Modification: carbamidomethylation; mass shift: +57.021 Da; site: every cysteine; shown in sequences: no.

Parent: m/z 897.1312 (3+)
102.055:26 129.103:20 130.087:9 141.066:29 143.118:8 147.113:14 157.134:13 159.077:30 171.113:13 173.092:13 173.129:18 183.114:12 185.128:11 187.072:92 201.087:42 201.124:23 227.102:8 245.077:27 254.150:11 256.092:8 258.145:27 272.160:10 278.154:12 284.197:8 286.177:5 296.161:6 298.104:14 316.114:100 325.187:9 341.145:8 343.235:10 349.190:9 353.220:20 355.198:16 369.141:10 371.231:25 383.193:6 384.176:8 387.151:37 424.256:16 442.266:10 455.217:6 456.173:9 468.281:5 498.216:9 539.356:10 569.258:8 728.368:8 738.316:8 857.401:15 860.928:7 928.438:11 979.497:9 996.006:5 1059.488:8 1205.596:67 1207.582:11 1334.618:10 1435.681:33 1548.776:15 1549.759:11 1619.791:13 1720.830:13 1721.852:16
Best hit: ADEALSIGLVTAITEPEKLMEEAMK
How sure: 0.99
PTMs: none; Formula: C116H197N27O41S2; Calculated monoisotopic mass: 2688.3602 Da; Bonds covered: 13 of 24; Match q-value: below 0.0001; Protein: 3-hydroxybutyryl-CoA dehydratase (crt, A0A0B7GTK2); Location: 168-192
Peaks accounted for:
102.055 26 imm. E
129.103 20 y1-H2O
130.087 9 y1-NH3
141.066 29 n/a
143.118 8 internal IG-CO
147.113 14 y1
157.134 13 internal AL-CO
159.077 30 a2
171.113 13 internal IG
173.092 13 internal TA
173.129 18 internal LS-CO
183.114 12 internal LS-H2O
185.128 11 internal AL
187.072 92 b2
201.087 42 internal EA
201.124 23 internal LS
227.102 8 internal EP
245.077 27 internal DE
254.150 11 internal ALS-H2O
256.092 8 n/a
258.145 27 internal EK
272.160 10 internal ALS
278.154 12 y2
284.197 8 internal IGL
286.177 5 internal TAI
296.161 6 n/a
298.104 14 b3-H2O
316.114 100 b3
325.187 9 n/a
341.145 8 n/a
343.235 10 n/a
349.190 9 y3
353.220 20 internal EKL-H2O
355.198 16 internal PEK
369.141 10 b4-H2O
371.231 25 internal EKL
383.193 6 n/a
384.176 8 n/a
387.151 37 b4
424.256 16 n/a
442.266 10 n/a
455.217 6 n/a
456.173 9 n/a
468.281 5 internal PEKL
498.216 9 n/a
539.356 10 n/a
569.258 8 b6-H2O
728.368 8 internal PEKLME
738.316 8 y6
857.401 15 n/a
860.928 7 y15(2+)
928.438 11 n/a
979.497 9 y8
996.006 5 n/a
1059.488 8 n/a
1205.596 67 y10
1207.582 11 n/a
1334.618 10 n/a
1435.681 33 y12
1548.776 15 y13
1549.759 11 n/a
1619.791 13 y14
1720.830 13 n/a
1721.852 16 n/a

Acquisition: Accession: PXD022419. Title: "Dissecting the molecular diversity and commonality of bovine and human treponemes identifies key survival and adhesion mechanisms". The proteins had been digested by trypsin. The measurements were made on Q Exactive.